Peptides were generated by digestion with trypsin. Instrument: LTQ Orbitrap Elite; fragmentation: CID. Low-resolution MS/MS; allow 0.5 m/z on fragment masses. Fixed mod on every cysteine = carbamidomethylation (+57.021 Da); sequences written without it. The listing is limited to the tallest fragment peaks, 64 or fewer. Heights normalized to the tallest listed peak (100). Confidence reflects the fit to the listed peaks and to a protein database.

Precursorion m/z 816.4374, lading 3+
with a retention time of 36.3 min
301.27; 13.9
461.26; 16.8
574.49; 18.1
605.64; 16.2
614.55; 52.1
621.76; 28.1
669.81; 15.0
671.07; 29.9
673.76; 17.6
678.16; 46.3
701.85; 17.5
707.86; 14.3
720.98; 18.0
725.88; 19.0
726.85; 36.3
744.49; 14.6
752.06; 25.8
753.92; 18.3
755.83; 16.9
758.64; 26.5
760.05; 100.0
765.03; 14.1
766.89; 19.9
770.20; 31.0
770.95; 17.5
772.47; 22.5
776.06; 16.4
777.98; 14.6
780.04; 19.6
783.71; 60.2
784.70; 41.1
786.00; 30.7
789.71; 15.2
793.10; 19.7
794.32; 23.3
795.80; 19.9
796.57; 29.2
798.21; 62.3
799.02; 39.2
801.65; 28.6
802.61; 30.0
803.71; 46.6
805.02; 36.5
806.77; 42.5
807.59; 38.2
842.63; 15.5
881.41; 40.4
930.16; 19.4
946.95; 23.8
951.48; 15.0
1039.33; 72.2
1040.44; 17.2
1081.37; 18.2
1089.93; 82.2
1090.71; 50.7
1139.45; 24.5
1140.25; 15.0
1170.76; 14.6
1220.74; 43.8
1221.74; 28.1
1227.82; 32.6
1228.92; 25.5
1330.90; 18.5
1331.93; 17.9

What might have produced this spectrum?
VAVTGQMHGPELPNTIEVLGKEK
Conf.: 99%
Next best: none

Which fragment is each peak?
461.26 = y4, 574.49 = y5, 673.76 = y6, 802.61 = y7, 1227.82 = y11, 614.55 = y11++, 671.07 = y12++, 946.95 = y17++, 1039.33 = y19++, 1089.93 = y20++, 1139.45 = y21++, 760.05 = y21+++, 1220.74 = b12, 766.89 = b15++, 605.64 = y11-H2O++, 726.85 = y20+++ or y13-H2O++, 783.71 = y22+++ or y14++, 881.41 = y16++ or b9, 1221.74 = b12 13C, 1228.92 = y11 13C

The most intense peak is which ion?
mz=760.05; ion=y21+++; description=the last 21 residues (VTGQMHGPELPNTIEVLGKEK), charge 3+